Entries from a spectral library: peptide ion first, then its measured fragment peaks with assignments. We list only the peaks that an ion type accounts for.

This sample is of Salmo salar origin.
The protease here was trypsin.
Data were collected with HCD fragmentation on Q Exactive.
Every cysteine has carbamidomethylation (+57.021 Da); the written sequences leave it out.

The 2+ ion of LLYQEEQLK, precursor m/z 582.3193
mz 101.071 I 6 ion imm(Q)
mz 129.102 I 14 ion y1-H2O
mz 130.087 I 9 ion y1-NH3
mz 136.076 I 75 ion imm(Y)
mz 147.113 I 15 ion y1
mz 199.180 I 100 ion a2
mz 227.175 I 36 ion b2
mz 240.097 I 4 ion int QE-H2O
mz 249.159 I 9 ion int LY-CO
mz 258.109 I 9 ion int QE
mz 260.196 I 7 ion y2
mz 277.154 I 3 ion int LY
mz 292.129 I 17 ion int YQ
mz 369.140 I 10 ion int QEE-H2O
mz 370.244 I 4 ion y3-H2O
mz 371.230 I 6 ion y3-NH3
mz 378.697 I 4 ion y6-H2O^2+
mz 387.151 I 12 ion int QEE
mz 388.256 I 7 ion y3
mz 421.172 I 4 ion int YQE
mz 499.288 I 3 ion y4-H2O
mz 517.299 I 11 ion y4
mz 628.331 I 6 ion y5-H2O
mz 646.342 I 25 ion y5
mz 756.392 I 7 ion y6-H2O
mz 757.372 I 19 ion y6-NH3
mz 774.402 I 16 ion y6
mz 937.462 I 47 ion y7
mz 1050.547 I 7 ion y8
ID confidence: very high

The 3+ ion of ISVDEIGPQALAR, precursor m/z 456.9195
mz 101.071 I 15 ion imm(Q)
mz 127.086 I 22 ion int GP-CO
mz 155.081 I 21 ion int GP
mz 158.092 I 9 ion y1-NH3
mz 159.112 I 28 ion int SV-CO
mz 173.128 I 56 ion a2
mz 175.119 I 49 ion y1
mz 187.108 I 24 ion int SV
mz 201.123 I 38 ion b2
mz 215.103 I 15 ion int VD
mz 217.081 I 10 ion int DE-CO
mz 226.118 I 29 ion int PQ
mz 229.129 I 13 ion y2-NH3
mz 245.076 I 50 ion int DE
mz 246.156 I 20 ion y2
mz 302.135 I 15 ion int SVD
mz 319.684 I 25 ion y6-NH3^2+
mz 328.197 I 49 ion y6^2+
mz 344.144 I 13 ion int VDE
mz 358.160 I 15 ion int DEI
mz 359.238 I 33 ion y3
mz 430.277 I 100 ion y4
mz 431.178 I 21 ion int SVDE
mz 541.308 I 40 ion y5-NH3
mz 558.336 I 47 ion y5
mz 655.387 I 36 ion y6
mz 712.409 I 56 ion y7
mz 825.489 I 10 ion y8
ID confidence: very high

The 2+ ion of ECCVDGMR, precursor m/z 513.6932
mz 102.055 I 10 ion a1
mz 133.043 I 54 ion imm(C(cam))
mz 158.092 I 10 ion y1-NH3
mz 175.119 I 35 ion y1
mz 232.112 I 19 ion int CV-CO
mz 260.107 I 6 ion int CV
mz 272.070 I 21 ion b2-H2O
mz 290.080 I 6 ion b2
mz 346.152 I 6 ion y3-NH3
mz 363.181 I 100 ion y3
mz 375.131 I 4 ion int CVD
mz 432.102 I 10 ion b3-H2O
mz 432.153 I 4 ion int CVDG
mz 449.170 I 5 ion y7^2+
mz 461.179 I 7 ion y4-NH3
mz 478.208 I 67 ion y4
mz 577.276 I 37 ion y5
mz 720.275 I 4 ion y6-NH3
mz 737.306 I 61 ion y6
ID confidence: very high

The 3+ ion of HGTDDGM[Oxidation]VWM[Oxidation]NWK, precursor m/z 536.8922
mz 110.072 I 73 ion imm(H)
mz 129.103 I 39 ion y1-H2O
mz 130.087 I 32 ion y1-NH3
mz 147.113 I 44 ion y1
mz 159.092 I 90 ion imm(W)
mz 195.088 I 30 ion b2
mz 333.192 I 20 ion y2
mz 447.232 I 23 ion y3
mz 508.179 I 16 ion b5-H2O
mz 526.189 I 22 ion b5
mz 530.276 I 22 ion y4-CH4SO
mz 565.201 I 27 ion b6-H2O
mz 580.226 I 20 ion int M[Oxidation]VWM[Oxidation]
mz 583.212 I 100 ion b6
mz 594.269 I 30 ion y4
mz 666.248 I 19 ion b7-CH4SO
mz 716.353 I 38 ion y5-CH4SO
mz 730.245 I 34 ion b7
mz 780.350 I 40 ion y5
mz 879.419 I 17 ion y6
ID confidence: very high

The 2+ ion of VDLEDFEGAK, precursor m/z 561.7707
mz 120.081 I 86 ion imm(F)
mz 129.102 I 32 ion y1-H2O
mz 130.086 I 15 ion y1-NH3
mz 147.113 I 23 ion y1
mz 187.108 I 75 ion a2
mz 201.124 I 35 ion y2-NH3
mz 215.103 I 100 ion b2
mz 215.139 I 30 ion int LE-CO
mz 218.151 I 20 ion y2
mz 229.119 I 16 ion int DL
mz 243.134 I 21 ion int LE
mz 263.102 I 9 ion int DF
mz 275.172 I 65 ion y3
mz 328.185 I 12 ion b3
mz 334.139 I 11 ion int FEG
mz 358.160 I 8 ion int DLE
mz 386.201 I 11 ion y4-H2O
mz 392.145 I 12 ion int EDF
mz 404.214 I 20 ion y4
mz 551.281 I 45 ion y5
mz 666.308 I 80 ion y6
mz 795.354 I 57 ion y7
mz 908.438 I 81 ion y8
mz 1023.465 I 56 ion y9
ID confidence: very high